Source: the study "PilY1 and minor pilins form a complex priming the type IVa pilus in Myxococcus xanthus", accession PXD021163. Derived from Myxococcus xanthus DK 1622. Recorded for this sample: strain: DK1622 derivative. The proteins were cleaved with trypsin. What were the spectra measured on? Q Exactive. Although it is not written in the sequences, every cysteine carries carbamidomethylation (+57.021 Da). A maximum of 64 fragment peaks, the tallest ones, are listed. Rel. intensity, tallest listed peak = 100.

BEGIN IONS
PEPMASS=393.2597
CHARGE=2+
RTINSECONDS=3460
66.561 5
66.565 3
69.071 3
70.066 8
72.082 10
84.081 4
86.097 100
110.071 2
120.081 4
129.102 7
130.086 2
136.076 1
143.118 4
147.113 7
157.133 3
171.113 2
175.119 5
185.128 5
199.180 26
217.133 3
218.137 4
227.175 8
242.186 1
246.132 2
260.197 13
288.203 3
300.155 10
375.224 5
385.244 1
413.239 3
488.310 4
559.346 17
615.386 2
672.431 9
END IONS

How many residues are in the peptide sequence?
Peptide length = 7 residues.

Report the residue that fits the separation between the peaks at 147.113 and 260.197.
For a gap of 113.084, the match is leucine or isoleucine (L/I), with residue mass 113.084.

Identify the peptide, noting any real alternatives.
LLADILK
Estimated confidence: high, 98%

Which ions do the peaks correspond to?
imm(K-NH3)	84.081
imm(L/I)	86.097
y1-H2O	129.102
y1-NH3	130.086
y1	147.113
LA-CO internal	157.133
LA internal	185.128
a2	199.180
b2	227.175
y2-H2O	242.186
y2	260.197
LAD internal	300.155
a4	385.244
b4	413.239
y4	488.310
y5	559.346
y6	672.431